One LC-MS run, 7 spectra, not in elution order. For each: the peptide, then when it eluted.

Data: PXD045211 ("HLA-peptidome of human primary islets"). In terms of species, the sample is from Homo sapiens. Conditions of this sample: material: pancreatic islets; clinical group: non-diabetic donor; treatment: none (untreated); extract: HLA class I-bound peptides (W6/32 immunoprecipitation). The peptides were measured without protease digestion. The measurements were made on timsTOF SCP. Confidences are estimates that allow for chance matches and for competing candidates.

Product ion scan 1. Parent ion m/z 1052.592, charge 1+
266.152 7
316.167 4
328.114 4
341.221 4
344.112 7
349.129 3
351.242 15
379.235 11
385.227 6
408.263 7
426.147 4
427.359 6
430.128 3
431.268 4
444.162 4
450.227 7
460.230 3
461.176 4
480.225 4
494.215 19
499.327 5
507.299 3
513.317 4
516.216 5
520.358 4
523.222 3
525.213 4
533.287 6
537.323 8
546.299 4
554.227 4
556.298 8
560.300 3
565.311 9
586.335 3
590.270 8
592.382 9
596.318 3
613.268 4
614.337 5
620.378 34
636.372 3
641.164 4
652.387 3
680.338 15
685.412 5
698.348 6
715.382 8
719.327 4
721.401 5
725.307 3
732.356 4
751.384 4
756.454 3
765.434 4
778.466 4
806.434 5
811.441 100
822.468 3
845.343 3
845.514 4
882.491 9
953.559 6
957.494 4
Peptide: GLAPPALWDL (0.98)
Identified fragments: y4 (546.299), y7 (811.441), y8 (882.491), b6 (507.299), b7 (620.378), a7 (592.382), int APP (266.152), int LAPP (379.235), int PPALW (565.311), int PPALWD (680.338)
Eluted at 71.2 min

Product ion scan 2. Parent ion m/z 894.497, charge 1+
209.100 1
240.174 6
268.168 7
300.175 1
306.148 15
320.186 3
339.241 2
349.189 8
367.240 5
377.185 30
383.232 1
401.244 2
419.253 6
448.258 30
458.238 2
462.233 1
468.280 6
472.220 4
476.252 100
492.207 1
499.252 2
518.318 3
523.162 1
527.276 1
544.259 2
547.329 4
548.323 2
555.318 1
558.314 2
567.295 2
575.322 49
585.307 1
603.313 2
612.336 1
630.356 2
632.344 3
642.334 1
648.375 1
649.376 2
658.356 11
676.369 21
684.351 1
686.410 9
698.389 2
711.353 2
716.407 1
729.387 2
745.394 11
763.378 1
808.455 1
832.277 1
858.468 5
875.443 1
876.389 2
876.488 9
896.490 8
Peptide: (-17.03)-QPPAVVTSL (0.99)
Identified fragments: y3 (320.186), y4 (419.253), y5 (518.318), y7 (686.410), b3 (306.148), b4 (377.185), b5 (476.252), b6 (575.322), b7 (676.369), y4-18 (401.244), b5-18 (458.238), b7-18 (658.356), b8-18 (745.394), a4 (349.189), a5 (448.258), a6 (547.329), a7 (648.375), parent-18 (876.488), int PAV (268.168), int PAVV (367.240), int PAVVT (468.280), int PAVVTS (555.318), a6 isotope (548.323)
Eluted at 64.2 min

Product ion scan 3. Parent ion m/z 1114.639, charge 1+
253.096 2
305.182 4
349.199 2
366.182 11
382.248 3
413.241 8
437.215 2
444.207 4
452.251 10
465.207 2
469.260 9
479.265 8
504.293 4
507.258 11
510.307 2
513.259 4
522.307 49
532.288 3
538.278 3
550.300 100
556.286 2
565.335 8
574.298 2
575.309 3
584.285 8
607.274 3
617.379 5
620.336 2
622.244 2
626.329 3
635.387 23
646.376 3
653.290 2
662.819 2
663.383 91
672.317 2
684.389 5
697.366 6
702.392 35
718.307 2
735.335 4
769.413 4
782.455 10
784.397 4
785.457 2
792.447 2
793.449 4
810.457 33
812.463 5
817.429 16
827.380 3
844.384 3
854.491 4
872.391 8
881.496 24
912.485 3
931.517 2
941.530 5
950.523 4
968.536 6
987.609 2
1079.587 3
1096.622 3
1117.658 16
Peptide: AIIDHIFASK (0.99)
Identified fragments: y3 (305.182), y4 (452.251), y5 (565.335), y6 (702.392), y7 (817.429), b4 (413.241), b5 (550.300), b6 (663.383), b7 (810.457), b8 (881.496), b9 (968.536), y6-18 (684.389), y8-18 (912.485), b5-18 (532.288), b7-18 (792.447), b9-18 (950.523), a5 (522.307), a6 (635.387), a7 (782.455), parent-18 (1096.622), int DH (253.096), int IDH (366.182), int HIFA (469.260), int IIDH (479.265)
Eluted at 40.0 min

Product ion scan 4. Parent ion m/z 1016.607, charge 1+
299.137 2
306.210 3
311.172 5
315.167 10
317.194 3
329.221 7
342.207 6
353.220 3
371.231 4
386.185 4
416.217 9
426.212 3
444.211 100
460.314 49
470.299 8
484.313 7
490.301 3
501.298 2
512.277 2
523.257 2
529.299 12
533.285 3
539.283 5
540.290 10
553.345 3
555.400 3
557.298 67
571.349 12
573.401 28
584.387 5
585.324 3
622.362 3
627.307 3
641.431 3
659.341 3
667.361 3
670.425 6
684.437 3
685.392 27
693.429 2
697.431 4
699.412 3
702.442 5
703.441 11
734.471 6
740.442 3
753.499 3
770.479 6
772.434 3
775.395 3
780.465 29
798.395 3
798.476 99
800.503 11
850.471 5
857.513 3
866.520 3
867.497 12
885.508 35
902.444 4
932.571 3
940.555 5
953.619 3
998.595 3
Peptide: SQVEIKLSL (0.99)
Identified fragments: y4 (460.314), y5 (573.401), y6 (702.442), b3 (315.167), b4 (444.211), b5 (557.298), b6 (685.392), b7 (798.476), b8 (885.508), y6-18 (684.437), b5-18 (539.283), b7-18 (780.465), b8-18 (867.497), a4 (416.217), a5 (529.299), a7 (770.479), a8 (857.513), parent-18 (998.595), int KLS (329.221), int VEI (342.207), int EIK-18 (353.220), int EIK (371.231), int VEIK (470.299), int EIKL (484.313)
Eluted at 48.1 min

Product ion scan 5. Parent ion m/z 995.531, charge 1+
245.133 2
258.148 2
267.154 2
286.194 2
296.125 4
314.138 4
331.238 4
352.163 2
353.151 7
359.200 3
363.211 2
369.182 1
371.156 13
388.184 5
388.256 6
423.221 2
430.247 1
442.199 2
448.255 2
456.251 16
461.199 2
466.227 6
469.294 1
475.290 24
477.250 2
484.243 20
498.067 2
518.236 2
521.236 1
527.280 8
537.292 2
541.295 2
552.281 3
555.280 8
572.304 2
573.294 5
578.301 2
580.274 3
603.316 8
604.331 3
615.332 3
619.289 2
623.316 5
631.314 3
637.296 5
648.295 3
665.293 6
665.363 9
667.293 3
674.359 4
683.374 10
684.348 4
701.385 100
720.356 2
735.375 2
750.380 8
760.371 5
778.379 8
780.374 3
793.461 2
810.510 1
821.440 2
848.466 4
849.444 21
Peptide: FFPESGLAK (0.99)
Identified fragments: y3 (331.238), y4 (388.256), y5 (475.290), y6 (604.331), y7 (701.385), y8 (848.466), b4 (521.236), b6 (665.293), b7 (778.379), y7-18 (683.374), y7-17 (684.348), b7-18 (760.371), a2 (267.154), a6 (637.296), a7 (750.380), int FP (245.133), int SGL (258.148), int PES-18 (296.125), int PES (314.138), int PESG (371.156), int FPES (461.199), int PESGL (484.243), int PESGLA (555.280)
Eluted at 45.7 min

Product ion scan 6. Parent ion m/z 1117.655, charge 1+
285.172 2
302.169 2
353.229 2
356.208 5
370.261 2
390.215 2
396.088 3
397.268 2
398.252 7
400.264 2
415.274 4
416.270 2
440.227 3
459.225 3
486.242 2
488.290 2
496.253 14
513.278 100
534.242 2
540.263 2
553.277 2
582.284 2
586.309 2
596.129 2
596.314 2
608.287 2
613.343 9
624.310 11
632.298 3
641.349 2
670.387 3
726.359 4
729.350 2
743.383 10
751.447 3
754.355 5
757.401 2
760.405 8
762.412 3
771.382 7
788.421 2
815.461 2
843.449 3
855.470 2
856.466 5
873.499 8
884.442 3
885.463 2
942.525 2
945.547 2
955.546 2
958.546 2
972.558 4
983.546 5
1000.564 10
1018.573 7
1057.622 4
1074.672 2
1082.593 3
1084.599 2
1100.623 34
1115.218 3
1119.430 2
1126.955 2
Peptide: RQIDQFLVV (0.98)
Identified fragments: b2 (285.172), b3 (398.252), b4 (513.278), b5 (641.349), b6 (788.421), b8 (1000.564), y7-18 (815.461), b4-17 (496.253), b5-17 (624.310), b6-17 (771.382), b7-17 (884.442), b8-17 (983.546), a3 (370.261), a5 (613.343), parent-17 (1100.623), int QFLV (488.290)
Eluted at 51.3 min

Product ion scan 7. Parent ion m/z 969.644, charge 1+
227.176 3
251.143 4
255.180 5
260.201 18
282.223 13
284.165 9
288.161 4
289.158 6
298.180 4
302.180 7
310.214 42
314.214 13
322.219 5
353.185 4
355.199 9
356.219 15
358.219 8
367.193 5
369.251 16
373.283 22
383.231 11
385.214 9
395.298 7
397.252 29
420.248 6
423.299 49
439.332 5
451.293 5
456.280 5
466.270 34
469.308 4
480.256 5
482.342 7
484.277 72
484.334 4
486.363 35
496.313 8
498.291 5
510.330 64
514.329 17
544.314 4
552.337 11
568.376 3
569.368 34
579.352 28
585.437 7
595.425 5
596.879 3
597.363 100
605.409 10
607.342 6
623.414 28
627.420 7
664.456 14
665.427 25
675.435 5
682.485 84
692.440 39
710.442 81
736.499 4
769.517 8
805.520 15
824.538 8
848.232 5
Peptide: SLSPVILIK (0.99)
Identified fragments: y2 (260.201), y3 (373.283), y4 (486.363), y5 (585.437), y6 (682.485), y7 (769.517), b3 (288.161), b4 (385.214), b5 (484.277), b6 (597.363), b7 (710.442), b4-18 (367.193), b5-18 (466.270), b6-18 (579.352), b7-18 (692.440), b8-18 (805.520), a5 (456.280), a6 (569.368), int IL (227.176), int SPV (284.165), int LSP (298.180), int PVI (310.214), int LSPV (397.252), int PVIL (423.299), int VILI (439.332)
Eluted at 48.1 min